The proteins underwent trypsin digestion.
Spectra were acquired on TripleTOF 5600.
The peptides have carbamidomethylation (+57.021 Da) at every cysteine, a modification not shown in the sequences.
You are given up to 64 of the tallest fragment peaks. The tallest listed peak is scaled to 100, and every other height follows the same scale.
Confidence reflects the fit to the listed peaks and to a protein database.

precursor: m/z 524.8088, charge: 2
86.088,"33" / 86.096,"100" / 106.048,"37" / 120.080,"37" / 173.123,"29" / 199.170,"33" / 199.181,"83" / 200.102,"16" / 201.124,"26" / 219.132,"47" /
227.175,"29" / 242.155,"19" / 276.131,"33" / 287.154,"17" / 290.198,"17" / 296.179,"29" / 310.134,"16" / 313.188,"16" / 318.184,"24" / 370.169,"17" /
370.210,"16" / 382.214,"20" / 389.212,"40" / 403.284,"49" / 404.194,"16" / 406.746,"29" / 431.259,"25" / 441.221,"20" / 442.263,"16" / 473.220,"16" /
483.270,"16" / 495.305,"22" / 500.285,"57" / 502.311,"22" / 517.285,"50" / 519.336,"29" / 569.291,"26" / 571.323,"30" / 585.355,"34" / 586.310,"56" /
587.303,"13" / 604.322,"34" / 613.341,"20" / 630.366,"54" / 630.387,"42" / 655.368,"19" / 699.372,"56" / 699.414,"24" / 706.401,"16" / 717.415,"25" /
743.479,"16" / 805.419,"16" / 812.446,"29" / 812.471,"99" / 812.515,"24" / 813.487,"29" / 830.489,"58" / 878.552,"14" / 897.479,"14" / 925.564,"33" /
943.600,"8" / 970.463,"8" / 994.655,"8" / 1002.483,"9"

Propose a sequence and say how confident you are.
LIGFAQLSIS
Posterior probability: 0.99

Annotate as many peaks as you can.
106.05,y1
219.13,y2
227.18,b2
431.26,b4
502.31,b5
630.37,b6
830.49,b8
201.12,y2-H2O
805.42,y8-NH3
613.34,b6-NH3
812.47,b8-H2O
925.56,b9-H2O
199.18,a2
276.13,int GFA
313.19,int AQL
404.19,int GFAQ
442.26,int QLSI
86.10,imm(L/I)
120.08,imm(F)

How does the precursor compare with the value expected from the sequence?
theoretical_mz=524.8055; error=+6.3 ppm.

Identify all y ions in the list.
y1 and y2.

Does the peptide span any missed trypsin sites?
Missed sites: 0.

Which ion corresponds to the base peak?
What appears at m/z 86.096 is imm(L/I), namely the immonium ion of leucine or isoleucine.